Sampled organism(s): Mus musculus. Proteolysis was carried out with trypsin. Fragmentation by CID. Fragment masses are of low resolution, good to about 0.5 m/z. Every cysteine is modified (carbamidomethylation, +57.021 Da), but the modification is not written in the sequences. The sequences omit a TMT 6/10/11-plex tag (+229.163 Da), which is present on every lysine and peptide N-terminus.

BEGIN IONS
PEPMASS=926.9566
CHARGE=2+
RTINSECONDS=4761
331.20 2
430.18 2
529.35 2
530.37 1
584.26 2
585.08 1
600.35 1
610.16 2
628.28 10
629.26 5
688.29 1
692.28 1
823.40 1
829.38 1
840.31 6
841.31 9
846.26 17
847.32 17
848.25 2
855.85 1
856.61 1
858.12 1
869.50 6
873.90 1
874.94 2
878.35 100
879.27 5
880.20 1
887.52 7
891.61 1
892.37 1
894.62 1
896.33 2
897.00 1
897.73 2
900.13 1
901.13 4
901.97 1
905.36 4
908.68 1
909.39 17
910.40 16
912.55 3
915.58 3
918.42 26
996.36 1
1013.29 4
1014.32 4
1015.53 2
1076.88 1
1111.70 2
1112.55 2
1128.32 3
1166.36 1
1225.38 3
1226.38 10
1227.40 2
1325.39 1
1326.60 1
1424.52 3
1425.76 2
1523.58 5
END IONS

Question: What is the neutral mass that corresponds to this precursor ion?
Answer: First m/z − 1.00728, then × 2: 1851.899 Da.

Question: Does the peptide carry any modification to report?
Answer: Yes, the peptide is modified: phosphorylation on S7.

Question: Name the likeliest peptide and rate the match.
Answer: TPTVPDS[Phospho]PGYVGPTR
How sure: 0.99
Runners-up: none

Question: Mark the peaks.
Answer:
430.18  y4
692.28  y6 +YV
846.26  y8 +PG
1013.29  y9 +S[Phospho]
1128.32  y10 +D
1225.38  y11 +P
628.28  b4
840.31  b6 +PD
1424.52  y14-H3PO4
909.39  b7-H3PO4
1226.38  y12-H3PO4 or b10-H3PO4
878.35  precursor-H3PO4++
629.26  b4 13C

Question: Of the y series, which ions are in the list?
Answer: y4, y6, y8, y9, y10 and y11.